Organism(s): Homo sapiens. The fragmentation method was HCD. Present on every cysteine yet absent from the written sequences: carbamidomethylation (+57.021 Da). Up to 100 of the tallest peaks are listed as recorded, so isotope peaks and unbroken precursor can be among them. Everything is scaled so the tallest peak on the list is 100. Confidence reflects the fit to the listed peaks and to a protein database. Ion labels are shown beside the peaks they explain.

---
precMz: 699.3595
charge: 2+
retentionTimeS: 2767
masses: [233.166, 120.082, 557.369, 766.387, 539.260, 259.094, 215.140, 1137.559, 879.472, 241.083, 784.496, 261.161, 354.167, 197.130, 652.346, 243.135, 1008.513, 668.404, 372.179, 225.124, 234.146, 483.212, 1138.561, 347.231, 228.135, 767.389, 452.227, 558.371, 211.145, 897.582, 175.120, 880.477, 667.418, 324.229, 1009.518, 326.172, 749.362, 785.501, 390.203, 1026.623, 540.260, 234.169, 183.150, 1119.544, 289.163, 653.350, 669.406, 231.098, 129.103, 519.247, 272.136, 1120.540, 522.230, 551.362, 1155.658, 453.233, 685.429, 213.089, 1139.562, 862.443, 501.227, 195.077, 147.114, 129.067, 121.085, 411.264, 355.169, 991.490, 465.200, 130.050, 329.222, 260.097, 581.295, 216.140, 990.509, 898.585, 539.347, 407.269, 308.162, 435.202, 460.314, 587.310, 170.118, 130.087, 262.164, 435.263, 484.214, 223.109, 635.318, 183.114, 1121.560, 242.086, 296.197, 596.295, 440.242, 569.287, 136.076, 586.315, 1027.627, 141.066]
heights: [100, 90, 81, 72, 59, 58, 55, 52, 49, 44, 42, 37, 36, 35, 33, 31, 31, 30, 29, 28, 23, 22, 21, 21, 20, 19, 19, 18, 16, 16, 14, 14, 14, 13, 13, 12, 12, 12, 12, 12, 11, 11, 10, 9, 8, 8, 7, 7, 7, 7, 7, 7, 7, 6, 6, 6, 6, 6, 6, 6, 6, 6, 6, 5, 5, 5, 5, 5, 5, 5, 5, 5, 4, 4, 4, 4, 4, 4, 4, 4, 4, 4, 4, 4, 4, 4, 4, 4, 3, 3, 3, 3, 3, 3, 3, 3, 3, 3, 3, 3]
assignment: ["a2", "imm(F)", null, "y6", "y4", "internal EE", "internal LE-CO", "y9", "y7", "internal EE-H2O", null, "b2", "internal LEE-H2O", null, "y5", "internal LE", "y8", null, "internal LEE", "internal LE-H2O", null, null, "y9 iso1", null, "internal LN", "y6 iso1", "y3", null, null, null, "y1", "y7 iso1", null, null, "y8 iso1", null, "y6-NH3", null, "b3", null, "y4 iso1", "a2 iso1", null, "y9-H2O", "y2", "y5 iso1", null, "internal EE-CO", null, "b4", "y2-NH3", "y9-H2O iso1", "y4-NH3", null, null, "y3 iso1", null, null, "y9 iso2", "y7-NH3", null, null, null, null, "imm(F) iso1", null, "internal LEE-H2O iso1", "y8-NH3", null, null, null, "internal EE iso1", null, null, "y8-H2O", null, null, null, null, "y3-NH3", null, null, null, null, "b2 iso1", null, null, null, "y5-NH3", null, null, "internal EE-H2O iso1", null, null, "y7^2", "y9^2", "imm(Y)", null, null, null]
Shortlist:
- FLEELNLSYNR	0.99
Modified residues: none | Elemental formula: C63H96N16O20 | Bonds covered: 9 of 10 | Species: Homo sapiens